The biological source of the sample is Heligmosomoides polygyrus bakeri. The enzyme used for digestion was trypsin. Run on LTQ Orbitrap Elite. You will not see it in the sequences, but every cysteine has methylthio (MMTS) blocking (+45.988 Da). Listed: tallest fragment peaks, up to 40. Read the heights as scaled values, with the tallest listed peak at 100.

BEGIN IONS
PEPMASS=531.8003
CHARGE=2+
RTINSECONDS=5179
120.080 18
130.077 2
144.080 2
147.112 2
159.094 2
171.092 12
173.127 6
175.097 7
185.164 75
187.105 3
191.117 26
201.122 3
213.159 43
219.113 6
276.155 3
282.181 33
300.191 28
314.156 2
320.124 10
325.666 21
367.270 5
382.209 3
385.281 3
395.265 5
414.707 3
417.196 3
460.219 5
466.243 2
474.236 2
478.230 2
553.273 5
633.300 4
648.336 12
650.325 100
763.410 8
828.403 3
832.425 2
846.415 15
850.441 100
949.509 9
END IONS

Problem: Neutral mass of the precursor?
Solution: Multiplying (m/z − 1.00728) by 2 gives a neutral mass of 1061.586 Da.

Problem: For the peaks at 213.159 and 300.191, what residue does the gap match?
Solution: Observed difference: 87.032. Matching residue: serine (S). Residue mass: 87.032.

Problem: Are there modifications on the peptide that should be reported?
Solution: None to report.

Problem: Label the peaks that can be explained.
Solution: 466.243 y4, 553.273 y5 +S, 650.325 y6 +P, 325.666 y6 2+, 763.410 y7 +L, 382.209 y7 2+, 850.441 y8 +S, 949.509 y9 +V, 213.159 b2 +IV, 300.191 b3 +S, 633.300 y6-NH3, 832.425 y8-H2O, 282.181 b3-H2O, 395.265 b4-H2O, 185.164 a2, 173.127 int(SL-CO), 201.122 int(SL), 120.080 immonium F

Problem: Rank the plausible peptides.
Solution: IVSLPSSFGR - very strong

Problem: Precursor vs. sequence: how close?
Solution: The m/z should be 531.8007 in theory, so the error is -0.8 ppm.

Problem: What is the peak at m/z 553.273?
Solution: Identity of m/z 553.273: y5 - the last 5 residues (SSFGR), charge 1+.

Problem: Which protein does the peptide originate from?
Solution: SCP domain-containing protein (HPBE_LOCUS8613, A0A3P7XQN6), residues 67 to 76.